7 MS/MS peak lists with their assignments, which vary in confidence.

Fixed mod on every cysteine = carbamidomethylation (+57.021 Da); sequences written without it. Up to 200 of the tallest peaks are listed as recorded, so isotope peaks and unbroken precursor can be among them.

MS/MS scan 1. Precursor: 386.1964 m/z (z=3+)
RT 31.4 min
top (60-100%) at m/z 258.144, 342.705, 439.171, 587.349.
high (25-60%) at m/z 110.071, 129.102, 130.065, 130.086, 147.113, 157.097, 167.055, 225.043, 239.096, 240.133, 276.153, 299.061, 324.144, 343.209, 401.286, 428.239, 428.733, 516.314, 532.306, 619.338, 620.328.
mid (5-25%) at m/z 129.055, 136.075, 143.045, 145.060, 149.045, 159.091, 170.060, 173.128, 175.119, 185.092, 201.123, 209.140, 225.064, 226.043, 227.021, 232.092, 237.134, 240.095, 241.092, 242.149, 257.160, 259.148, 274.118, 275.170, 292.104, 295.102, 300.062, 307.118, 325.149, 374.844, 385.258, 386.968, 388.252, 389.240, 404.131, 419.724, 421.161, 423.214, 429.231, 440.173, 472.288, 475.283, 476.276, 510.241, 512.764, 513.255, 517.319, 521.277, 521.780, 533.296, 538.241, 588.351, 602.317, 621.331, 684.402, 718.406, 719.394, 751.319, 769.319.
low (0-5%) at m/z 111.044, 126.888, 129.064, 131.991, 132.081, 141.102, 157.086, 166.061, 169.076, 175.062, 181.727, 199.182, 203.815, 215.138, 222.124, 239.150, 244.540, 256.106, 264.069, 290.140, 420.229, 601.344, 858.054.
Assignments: 110.071 immonium H, 129.102 y1-H2O+, 130.086 y1-NH3+, 147.113 y1+, 159.091 immonium W, 232.092 int. SGS, 257.160 y2-H2O+, 258.144 y2-NH3+, 259.148 y2-NH3+ M+1, 274.118 a2+, 275.170 y2+, 388.252 y3+, 419.724 y8-NH3++, 420.229 y8-NH3++ M+1, 421.161 b3-H2O+, 423.214 int. WHV, 428.239 y8++, 439.171 b3+, 440.173 b3+ M+1, 475.283 y4+, 510.241 a4+, 512.764 y9-NH3++, 521.277 y9++, 521.780 y9++ M+1, 532.306 y5+, 538.241 b4+, 602.317 y6-NH3+, 619.338 y6+, 718.406 y7+, 751.319 b7-H2O+, 769.319 b7+
Match: DWHVSGSIQK
ID confidence: near certain, 99%
Modified residues: none | Elemental formula: C51H77N15O16 | Matched intensity: 38% | Taxon: Homo sapiens | Observed mass: 1155.567 Da | Order taken from the database: none

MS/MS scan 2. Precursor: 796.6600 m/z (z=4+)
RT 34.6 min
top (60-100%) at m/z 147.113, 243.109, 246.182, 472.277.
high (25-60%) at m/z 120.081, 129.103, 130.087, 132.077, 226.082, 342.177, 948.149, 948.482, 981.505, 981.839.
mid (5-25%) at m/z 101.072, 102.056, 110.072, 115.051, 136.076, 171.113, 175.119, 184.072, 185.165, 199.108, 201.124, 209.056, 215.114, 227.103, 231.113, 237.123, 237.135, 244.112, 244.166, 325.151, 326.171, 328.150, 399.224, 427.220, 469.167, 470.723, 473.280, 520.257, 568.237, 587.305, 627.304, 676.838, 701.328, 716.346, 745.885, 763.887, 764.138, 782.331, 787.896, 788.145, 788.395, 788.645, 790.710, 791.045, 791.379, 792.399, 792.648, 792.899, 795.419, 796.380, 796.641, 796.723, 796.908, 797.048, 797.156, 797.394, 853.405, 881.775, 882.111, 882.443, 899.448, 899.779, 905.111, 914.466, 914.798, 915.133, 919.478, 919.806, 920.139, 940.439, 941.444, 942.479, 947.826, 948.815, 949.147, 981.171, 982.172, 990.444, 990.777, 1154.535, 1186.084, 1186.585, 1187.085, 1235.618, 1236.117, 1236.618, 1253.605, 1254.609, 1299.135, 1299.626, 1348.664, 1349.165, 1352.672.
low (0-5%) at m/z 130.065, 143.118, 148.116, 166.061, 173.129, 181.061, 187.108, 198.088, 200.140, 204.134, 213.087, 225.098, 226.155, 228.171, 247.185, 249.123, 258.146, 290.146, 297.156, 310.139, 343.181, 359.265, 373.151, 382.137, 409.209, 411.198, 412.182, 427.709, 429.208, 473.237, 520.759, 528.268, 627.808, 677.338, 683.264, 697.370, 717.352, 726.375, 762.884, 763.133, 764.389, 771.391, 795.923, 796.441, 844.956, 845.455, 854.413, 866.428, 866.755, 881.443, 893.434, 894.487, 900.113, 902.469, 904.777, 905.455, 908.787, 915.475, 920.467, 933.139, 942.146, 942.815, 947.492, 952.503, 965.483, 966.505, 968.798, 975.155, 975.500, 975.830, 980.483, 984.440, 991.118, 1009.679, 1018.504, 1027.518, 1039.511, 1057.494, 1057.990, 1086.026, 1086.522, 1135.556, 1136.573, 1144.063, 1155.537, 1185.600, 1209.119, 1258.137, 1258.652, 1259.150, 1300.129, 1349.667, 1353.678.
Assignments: 101.072 immonium Q, 102.056 a1+, 110.072 immonium H, 120.081 immonium F, 129.103 y1-H2O+, 130.087 y1-NH3+, 147.113 y1+, 148.116 y1+ M+1, 228.171 y2-H2O+, 246.182 y2+, 247.185 y2+ M+1, 326.171 b3-H2O+, 382.137 int. HED, 472.277 int. TELK, 473.280 int. TELK M+1, 697.370 b6-NH3+, 792.399 p-NH3++++, 792.648 p-NH3++++ M+1, 792.899 p-NH3++++ M+2, 919.478 y15++, 947.492 y23+++, 947.826 y23+++ M+1, 981.171 y24+++, 981.505 y24+++ M+1, 981.839 y24+++ M+2, 982.172 y24+++ M+3, 1186.084 y19++, 1186.585 y19++ M+1, 1187.085 y19++ M+2, 1235.618 y20++, 1236.117 y20++ M+1, 1236.618 y20++ M+2
Match: EITELKVKEFEN(deam)IKLQLQENHEDEVK
ID confidence: long shot, 25%
Alternatives: EITELKVKEFENIKLQ(deam)LQENHEDEVK - long shot, 25%; EITELKVKEFENIKLQLQ(deam)ENHEDEVK - long shot, 20%; EITELKVKEFENIKLQLQEN(deam)HEDEVK - long shot, 20%
These differ only in where the modification sits.
Taxon: Homo sapiens | Observed mass: 3182.611 Da

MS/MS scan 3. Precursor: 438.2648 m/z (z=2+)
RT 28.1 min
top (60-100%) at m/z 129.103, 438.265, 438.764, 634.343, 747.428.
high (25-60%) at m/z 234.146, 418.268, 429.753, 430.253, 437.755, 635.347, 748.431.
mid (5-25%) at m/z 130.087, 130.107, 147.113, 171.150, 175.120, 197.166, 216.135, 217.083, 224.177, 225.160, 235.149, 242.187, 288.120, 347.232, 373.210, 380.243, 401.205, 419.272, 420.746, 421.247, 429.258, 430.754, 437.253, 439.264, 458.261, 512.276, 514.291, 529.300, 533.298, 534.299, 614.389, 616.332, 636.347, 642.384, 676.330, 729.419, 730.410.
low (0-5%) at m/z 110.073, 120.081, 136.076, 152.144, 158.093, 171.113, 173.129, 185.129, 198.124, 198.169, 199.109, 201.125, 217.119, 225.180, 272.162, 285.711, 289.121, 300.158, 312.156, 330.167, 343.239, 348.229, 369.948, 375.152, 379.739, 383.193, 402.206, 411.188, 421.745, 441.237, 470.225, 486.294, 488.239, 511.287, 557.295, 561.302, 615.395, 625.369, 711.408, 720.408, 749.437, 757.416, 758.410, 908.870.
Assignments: 129.103 y1-H2O+, 130.087 y1-NH3+, 130.107 y1-H2O+ M+1, 147.113 y1+, 185.129 int. AL, 201.125 y4-NH3++, 216.135 y2-H2O+, 217.083 int. TN(deam), 217.119 y2-NH3+, 224.177 b2-H2O+, 225.160 b2-NH3+, 225.180 b2-H2O+ M+1, 234.146 y2+, 235.149 y2+ M+1, 242.187 b2+, 272.162 int. ALS, 288.120 int. TN(deam)A, 289.121 int. TN(deam)A M+1, 300.158 int. N(deam)AL, 312.156 int. LTN(deam)-H2O, 330.167 int. LTN(deam), 343.239 b3+, 347.232 y3+, 401.205 int. LTN(deam)A, 402.206 int. LTN(deam)A M+1, 418.268 y4+, 419.272 y4+ M+1, 429.258 p-H2O++, 429.753 p-NH3++, 430.253 p-NH3++ M+1, 430.754 p-NH3++ M+2, 438.265 p++, 438.764 p++ M+1, 439.264 p++ M+2, 441.237 b4-NH3+, 458.261 b4+, 511.287 b5-H2O+, 512.276 b5-NH3+, 529.300 b5+, 533.298 y5+, 534.299 y5+ M+1, 614.389 a6+, 615.395 a6+ M+1, 616.332 y6-H2O+, 634.343 y6+, 635.347 y6+ M+1, 636.347 y6+ M+2, 642.384 b6+, 711.408 b7-H2O+, 729.419 b7+, 747.428 y7+, 748.431 y7+ M+1, 749.437 y7+ M+2
Match: KLTN(deam)ALSK
ID confidence: near certain, 99%
Modified residues: deamidation on N4 | Elemental formula: C38H70N10O13 | Matched intensity: 85% | Taxon: Homo sapiens | Observed mass: 874.515 Da | Order taken from the database: none

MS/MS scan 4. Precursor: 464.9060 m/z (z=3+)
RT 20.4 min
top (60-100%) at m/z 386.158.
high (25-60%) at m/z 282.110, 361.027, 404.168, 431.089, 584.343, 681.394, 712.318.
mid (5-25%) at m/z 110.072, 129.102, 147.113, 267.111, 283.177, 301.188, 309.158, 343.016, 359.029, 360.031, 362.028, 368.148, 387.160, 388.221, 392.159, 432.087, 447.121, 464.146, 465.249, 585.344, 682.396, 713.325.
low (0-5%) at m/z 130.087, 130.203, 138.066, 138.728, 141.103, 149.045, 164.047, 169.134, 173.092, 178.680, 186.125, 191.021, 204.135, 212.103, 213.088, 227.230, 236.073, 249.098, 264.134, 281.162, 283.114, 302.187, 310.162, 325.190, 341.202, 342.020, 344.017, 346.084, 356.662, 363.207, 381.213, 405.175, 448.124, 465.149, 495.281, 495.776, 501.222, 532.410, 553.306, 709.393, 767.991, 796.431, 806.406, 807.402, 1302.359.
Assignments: 110.072 immonium H, 129.102 y1-H2O+, 130.087 y1-NH3+, 147.113 y1+, 186.125 y2-H2O+, 204.135 y2+, 212.103 int. PN, 249.098 b2-H2O+, 267.111 b2+, 283.177 y3-H2O+, 301.188 y3+, 309.158 int. PPN, 310.162 int. PPN M+1, 341.202 y7++, 356.662 b6++, 381.213 int. PPVS, 386.158 b3-H2O+, 387.160 b3-H2O+ M+1, 388.221 y4+, 404.168 b3+, 405.175 b3+ M+1, 495.281 y10++, 501.222 b4+, 584.343 y6+, 585.344 y6+ M+1, 681.394 y7+, 682.396 y7+ M+1, 712.318 b6+, 713.325 b6+ M+1
Match: HEHPPNPPVSPGK
ID confidence: near certain, 99%
Modified residues: none | Elemental formula: C62H93N19O18 | Matched intensity: 57% | Taxon: Homo sapiens | Observed mass: 1391.696 Da | Order taken from the database: H1-E2, P5-N6, P8-V9

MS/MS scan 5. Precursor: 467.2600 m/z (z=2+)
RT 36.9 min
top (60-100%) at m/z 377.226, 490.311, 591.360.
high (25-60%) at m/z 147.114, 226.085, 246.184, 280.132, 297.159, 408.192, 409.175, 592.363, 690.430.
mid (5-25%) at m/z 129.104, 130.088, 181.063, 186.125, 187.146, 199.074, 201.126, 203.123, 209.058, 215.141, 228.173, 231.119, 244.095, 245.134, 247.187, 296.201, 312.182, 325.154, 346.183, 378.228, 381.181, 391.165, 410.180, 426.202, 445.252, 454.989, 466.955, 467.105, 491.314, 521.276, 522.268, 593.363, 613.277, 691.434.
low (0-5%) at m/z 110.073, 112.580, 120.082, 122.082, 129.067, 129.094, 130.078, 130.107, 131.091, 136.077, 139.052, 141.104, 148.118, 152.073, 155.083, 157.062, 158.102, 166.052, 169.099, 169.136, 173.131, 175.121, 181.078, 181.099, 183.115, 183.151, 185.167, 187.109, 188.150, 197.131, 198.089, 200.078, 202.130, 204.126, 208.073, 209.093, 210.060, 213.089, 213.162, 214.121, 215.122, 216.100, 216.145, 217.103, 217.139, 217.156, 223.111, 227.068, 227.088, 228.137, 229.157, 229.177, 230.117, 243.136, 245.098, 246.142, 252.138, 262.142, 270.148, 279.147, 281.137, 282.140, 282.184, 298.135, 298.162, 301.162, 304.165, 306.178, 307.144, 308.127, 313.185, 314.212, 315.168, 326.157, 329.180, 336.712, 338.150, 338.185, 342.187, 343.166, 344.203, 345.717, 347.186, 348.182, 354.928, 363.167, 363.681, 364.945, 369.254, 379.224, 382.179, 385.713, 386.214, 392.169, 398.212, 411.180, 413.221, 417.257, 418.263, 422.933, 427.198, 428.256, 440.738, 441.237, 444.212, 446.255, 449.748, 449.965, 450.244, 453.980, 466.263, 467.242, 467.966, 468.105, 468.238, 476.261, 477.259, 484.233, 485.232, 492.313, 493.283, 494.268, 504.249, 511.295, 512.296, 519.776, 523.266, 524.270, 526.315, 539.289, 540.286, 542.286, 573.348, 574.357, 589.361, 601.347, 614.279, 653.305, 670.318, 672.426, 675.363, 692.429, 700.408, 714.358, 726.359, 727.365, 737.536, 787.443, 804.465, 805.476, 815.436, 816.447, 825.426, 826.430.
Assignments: 129.104 y1-H2O+, 130.088 y1-NH3+, 130.107 y1-H2O+ M+1, 131.091 y1-NH3+ M+1, 147.114 y1+, 148.118 y1+ M+1, 173.131 int. VT-CO, 183.115 int. VT-H2O, 186.125 int. NV-CO, 187.146 int. TI-CO, 188.150 int. TI-CO M+1, 197.131 int. TI-H2O, 201.126 int. VT, 202.130 int. VT M+1, 203.123 int. MV-CO, 204.126 int. MV-CO M+1, 214.121 int. NV, 215.141 int. TI, 216.100 a2+, 216.145 int. TI M+1, 217.103 a2+ M+1, 217.139 int. IM-CO, 226.085 b2-H2O+, 227.068 b2-NH3+, 227.088 b2-H2O+ M+1, 228.173 y2-H2O+, 229.157 y2-NH3+, 229.177 y2-H2O+ M+1, 231.119 int. MV, 244.095 b2+, 245.098 b2+ M+1, 245.134 int. IM, 246.184 y2+, 247.187 y2+ M+1, 296.201 int. VTI-H2O, 314.212 int. VTI, 315.168 a3+, 325.154 b3-H2O+, 326.157 b3-H2O+ M+1, 336.712 y6-H2O++, 343.166 b3+, 344.203 int. IMV, 345.717 y6++, 346.183 int. TIM, 347.186 int. TIM M+1, 377.226 y3+, 378.228 y3+ M+1, 426.202 b4-H2O+, 428.256 int. NVTI, 444.212 b4+, 445.252 int. VTIM, 446.255 int. VTIM M+1, 490.311 y4+, 491.314 y4+ M+1, 492.313 y4+ M+2, 539.289 b5-H2O+, 573.348 y5-H2O+, 574.357 y5-H2O+ M+1, 591.360 y5+, 592.363 y5+ M+1, 593.363 y5+ M+2, 690.430 y6+, 691.434 y6+ M+1, 787.443 y7-NH3+
Match: ENVTIMVK
ID confidence: near certain, 99%
Modified residues: none | Elemental formula: C40H72N10O13S | Matched intensity: 63% | Taxon: Homo sapiens | Observed mass: 932.505 Da | Order taken from the database: E1-N2

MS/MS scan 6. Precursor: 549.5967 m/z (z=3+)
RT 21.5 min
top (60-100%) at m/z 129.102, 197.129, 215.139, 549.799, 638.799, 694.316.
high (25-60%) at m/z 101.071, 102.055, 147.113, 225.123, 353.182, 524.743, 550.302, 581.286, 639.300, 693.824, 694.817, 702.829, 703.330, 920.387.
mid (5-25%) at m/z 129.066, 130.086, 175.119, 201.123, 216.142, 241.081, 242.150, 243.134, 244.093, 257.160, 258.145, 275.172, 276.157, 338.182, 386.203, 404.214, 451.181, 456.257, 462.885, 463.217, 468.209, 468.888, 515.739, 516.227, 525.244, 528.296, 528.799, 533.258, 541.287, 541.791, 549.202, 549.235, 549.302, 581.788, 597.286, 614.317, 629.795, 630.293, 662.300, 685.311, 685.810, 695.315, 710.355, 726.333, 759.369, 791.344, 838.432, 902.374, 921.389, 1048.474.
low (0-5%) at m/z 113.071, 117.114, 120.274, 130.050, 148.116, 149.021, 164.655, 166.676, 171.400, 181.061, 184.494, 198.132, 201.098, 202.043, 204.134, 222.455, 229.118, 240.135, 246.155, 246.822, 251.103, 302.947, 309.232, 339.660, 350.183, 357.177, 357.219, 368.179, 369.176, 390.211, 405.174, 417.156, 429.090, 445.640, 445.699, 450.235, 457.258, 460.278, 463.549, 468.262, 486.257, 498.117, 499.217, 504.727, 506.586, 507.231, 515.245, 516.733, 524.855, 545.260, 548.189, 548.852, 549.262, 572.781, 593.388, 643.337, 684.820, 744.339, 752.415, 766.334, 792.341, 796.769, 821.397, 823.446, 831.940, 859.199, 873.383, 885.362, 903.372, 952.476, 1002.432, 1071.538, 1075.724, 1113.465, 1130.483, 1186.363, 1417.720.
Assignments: 101.071 immonium Q, 102.055 a1+, 129.102 y1-H2O+, 130.086 y1-NH3+, 147.113 y1+, 148.116 y1+ M+1, 201.123 int. DL-CO, 215.139 a2+, 216.142 a2+ M+1, 225.123 b2-H2O+, 229.118 int. DL, 242.150 int. LQ, 243.134 b2+, 244.093 int. QD, 257.160 y2-H2O+, 258.145 y2-NH3+, 275.172 y2+, 353.182 b3-H2O+, 357.177 int. LQD, 386.203 y3-H2O+, 404.214 y3+, 468.209 b4-H2O+, 468.888 y11+++, 486.257 int. DLKE, 506.586 y12+++, 515.245 y4-H2O+, 515.739 y8-H2O++, 516.227 y4-NH3+, 524.743 y8++, 525.244 y8++ M+1, 533.258 y4+, 581.286 y9++, 581.788 y9++ M+1, 629.795 y10-H2O++, 630.293 y10-H2O++ M+1, 638.799 y10++, 639.300 y10++ M+1, 662.300 y5+, 693.824 y11-H2O++, 694.316 y11-NH3++, 694.817 y11-NH3++ M+1, 695.315 y11-NH3++ M+2, 702.829 y11++, 703.330 y11++ M+1, 759.369 y12++, 791.344 y6+, 792.341 y6+ M+1, 838.432 b7-H2O+, 902.374 y7-H2O+, 903.372 y7-H2O+ M+1, 920.387 y7+, 921.389 y7+ M+1, 1048.474 y8+
Match: ELQDLKEEEEEQK
ID confidence: near certain, 99%
Modified residues: none | Elemental formula: C68H111N17O30 | Matched intensity: 64% | Taxon: Homo sapiens | Observed mass: 1645.768 Da | Order taken from the database: none

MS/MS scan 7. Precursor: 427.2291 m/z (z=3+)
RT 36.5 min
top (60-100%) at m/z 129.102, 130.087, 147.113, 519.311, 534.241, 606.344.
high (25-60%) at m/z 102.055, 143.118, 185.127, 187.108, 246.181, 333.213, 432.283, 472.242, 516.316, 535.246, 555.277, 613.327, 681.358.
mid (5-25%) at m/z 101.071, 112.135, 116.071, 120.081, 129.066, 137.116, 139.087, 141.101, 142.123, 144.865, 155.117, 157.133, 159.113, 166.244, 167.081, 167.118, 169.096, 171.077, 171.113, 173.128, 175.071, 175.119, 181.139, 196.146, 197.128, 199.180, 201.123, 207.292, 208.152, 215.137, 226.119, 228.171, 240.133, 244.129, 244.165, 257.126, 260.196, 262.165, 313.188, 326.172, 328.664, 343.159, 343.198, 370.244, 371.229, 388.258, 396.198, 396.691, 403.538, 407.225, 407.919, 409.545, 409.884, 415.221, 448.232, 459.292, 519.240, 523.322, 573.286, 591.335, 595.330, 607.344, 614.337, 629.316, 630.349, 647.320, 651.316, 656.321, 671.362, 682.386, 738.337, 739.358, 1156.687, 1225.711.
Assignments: 102.055 immonium E, 129.102 y1-H2O+, 130.087 y1-NH3+, 147.113 y1+, 226.119 b2-H2O+, 228.171 y2-H2O+, 244.129 b2+, 246.181 y2+, 326.172 b3-NH3+, 328.664 b6-H2O++, 333.213 y3+, 343.198 b3+, 432.283 y4+, 472.242 b4+, 519.311 y5+, 555.277 b5-H2O+, 573.286 b5+, 606.344 y6+, 607.344 y6+ M+1, 656.321 b6-H2O+
Match: KDVETTSSVSVK
ID confidence: near certain, 99%
Modified residues: none | Elemental formula: C53H94N14O22 | Matched intensity: 42% | Taxon: Homo sapiens | Observed mass: 1278.665 Da | Order taken from the database: K1-D2

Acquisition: The sample analysed here came from Homo sapiens. Cleavage enzyme: trypsin. Fragmentation mode: HCD.